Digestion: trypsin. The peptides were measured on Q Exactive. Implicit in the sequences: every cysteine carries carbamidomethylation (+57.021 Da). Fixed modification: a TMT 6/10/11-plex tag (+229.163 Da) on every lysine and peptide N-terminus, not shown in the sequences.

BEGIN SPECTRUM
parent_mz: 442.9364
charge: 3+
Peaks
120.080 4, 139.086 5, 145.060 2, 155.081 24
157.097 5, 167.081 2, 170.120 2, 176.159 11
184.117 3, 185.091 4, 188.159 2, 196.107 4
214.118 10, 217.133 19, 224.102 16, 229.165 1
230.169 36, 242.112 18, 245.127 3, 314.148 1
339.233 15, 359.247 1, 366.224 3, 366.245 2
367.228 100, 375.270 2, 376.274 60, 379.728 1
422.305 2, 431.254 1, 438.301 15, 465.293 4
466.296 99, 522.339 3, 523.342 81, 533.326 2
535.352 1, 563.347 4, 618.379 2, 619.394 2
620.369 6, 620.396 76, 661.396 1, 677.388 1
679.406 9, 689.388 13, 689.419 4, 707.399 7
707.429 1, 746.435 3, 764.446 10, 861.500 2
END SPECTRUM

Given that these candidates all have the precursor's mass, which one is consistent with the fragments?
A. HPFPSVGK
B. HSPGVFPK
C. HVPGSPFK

Answer: C
The counts of b and y ions that match are 4 for A, 5 for B and 13 for C.

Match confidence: 99%
Peaks accounted for: 376.274 y1; 523.342 y2; 620.396 y3; 707.429 y4; 764.446 y5; 861.500 y6; 431.254 y6++; 367.228 b1; 184.117 b1++; 466.296 b2; 563.347 b3; 620.369 b4; 707.399 b5; 359.247 y1-NH3; 689.419 y4-H2O; 746.435 y5-H2O; 689.388 b5-H2O; 339.233 a1; 438.301 a2; 535.352 a3; 679.406 a5; 145.060 GS internal; 155.081 PG internal; 157.097 SP-CO internal; 167.081 SP-H2O internal; 185.091 SP internal; 217.133 PF-CO internal; 224.102 PGS-H2O internal; 242.112 PGS internal; 245.127 PF internal; 120.080 imm. F; 230.169 intact tag